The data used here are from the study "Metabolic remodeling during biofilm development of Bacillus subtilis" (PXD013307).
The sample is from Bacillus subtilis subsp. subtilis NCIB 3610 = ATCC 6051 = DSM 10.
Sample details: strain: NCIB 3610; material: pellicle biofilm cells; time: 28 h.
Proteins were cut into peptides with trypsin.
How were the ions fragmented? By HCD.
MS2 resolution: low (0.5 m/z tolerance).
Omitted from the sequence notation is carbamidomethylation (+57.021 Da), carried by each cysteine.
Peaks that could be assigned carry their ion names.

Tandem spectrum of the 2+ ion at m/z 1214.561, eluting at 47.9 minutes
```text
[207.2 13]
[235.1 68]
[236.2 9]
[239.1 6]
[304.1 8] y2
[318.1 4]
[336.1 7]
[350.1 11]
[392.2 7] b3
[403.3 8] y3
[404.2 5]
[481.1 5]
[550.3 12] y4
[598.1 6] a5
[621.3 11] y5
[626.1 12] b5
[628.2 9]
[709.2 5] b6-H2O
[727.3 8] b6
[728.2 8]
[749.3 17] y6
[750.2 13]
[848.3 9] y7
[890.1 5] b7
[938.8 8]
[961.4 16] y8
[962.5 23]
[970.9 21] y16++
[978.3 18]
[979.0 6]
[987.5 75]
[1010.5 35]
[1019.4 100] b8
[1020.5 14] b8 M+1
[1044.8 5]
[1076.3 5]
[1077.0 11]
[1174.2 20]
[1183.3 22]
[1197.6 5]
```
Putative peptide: IYDPHTYEGM(ox)EDLVQAFVER
Estimated confidence: 0.99
Modifications: oxidation on M10
Formula: C108H158N26O36S
Cleavages seen: 13 of 19
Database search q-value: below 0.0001
Protein match: Phosphate acetyltransferase (pta, P39646)
Taxon: Bacillus subtilis
Precursor neutral mass: 2427.107 Da